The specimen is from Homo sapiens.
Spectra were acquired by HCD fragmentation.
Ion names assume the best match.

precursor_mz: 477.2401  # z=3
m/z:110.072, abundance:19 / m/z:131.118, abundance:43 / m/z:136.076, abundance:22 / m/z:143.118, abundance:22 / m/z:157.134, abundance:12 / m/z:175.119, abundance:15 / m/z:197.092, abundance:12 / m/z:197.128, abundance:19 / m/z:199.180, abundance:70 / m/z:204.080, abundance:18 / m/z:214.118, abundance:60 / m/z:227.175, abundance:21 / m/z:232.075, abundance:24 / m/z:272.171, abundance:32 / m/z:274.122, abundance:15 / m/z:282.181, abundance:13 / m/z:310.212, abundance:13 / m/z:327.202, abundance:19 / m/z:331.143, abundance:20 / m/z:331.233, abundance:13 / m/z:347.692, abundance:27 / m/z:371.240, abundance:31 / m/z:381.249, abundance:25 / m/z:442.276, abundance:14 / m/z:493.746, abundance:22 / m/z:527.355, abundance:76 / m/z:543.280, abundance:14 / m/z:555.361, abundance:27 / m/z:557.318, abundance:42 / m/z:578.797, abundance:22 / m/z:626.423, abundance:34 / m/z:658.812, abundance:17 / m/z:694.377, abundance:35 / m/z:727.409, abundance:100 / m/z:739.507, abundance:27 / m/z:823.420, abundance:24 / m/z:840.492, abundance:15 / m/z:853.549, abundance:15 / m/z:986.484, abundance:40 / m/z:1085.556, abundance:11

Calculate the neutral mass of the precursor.
1428.698 Da, the result of (m/z minus 1.00728) times 3.

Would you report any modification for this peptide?
Yes, list carbamidomethylation on C2.

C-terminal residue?
Arginine, R.

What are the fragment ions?
y1+ (175.119), y2+ (272.171), y3+ (371.240), y4+ (557.318), y5+ (694.377), y5++ (347.692), y6+ (823.420), y7+ (986.484), y7++ (493.746), y8+ (1085.556), y8++ (543.280), y9++ (578.797), y10++ (658.812), b2+ (274.122), internal C[+57.0215]AV (331.143), H immonium (110.072), Y immonium (136.076)

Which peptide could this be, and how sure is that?
* LC[+57.0215]AVYEHWVPR	99%

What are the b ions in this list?
b2.